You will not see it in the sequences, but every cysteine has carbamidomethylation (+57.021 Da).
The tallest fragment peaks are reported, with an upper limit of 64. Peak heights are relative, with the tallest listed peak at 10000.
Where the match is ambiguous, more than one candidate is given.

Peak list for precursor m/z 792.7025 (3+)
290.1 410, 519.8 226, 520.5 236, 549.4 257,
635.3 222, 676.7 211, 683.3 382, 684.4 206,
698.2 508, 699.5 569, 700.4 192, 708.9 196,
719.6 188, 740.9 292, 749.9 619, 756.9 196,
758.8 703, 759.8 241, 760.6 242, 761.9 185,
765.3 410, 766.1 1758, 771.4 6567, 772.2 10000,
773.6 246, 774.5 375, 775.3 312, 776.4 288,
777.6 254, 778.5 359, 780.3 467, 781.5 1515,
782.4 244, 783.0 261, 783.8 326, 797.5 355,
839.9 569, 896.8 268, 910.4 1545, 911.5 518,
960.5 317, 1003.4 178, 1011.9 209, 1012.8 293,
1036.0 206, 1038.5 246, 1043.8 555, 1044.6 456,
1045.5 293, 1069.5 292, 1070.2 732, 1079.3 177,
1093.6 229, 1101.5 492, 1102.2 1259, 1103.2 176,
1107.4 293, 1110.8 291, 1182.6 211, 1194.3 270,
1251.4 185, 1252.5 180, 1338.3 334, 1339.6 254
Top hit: GVEAARDNM(+15.99)FSGSKINYTEDR - near certain, 99%
Mods: oxidation on M9
Calculated monoisotopic mass: 2375.0812 Da
Error: +1.9 ppm
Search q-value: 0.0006
Protein: Glucose-6-phosphate isomerase (Gpi1, B2RXT5)
Location: 76-96
Taxon: Mus musculus
Order taken from the database: G1-R6, N8-M9, G12-S13, Y17-E19, D20-R21
Marked peaks:
ion	m/z
y2	290.1
y5	683.3
y6	797.5
y7	910.4
y8	1038.5
y10	1182.6
y11 2+	635.3
y15 2+	896.8
b7	699.5
b9	960.5
y6-NH3	780.3
b15-H2O 2+	781.5
y5 13C	684.4
b7 13C	700.4
y7 13C	911.5

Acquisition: Sample: Mus musculus. The sample: run type: fraction series; material: bone marrow-derived macrophage conditioned medium; medium: serum-free medium; time: 24 hours culture; extract: SDS-PAGE gel slices, in-gel trypsin digest. Digestion of the proteins employed trypsin. For these measurements the instrument was LTQ Orbitrap. MS2 resolution: low (0.5 m/z tolerance).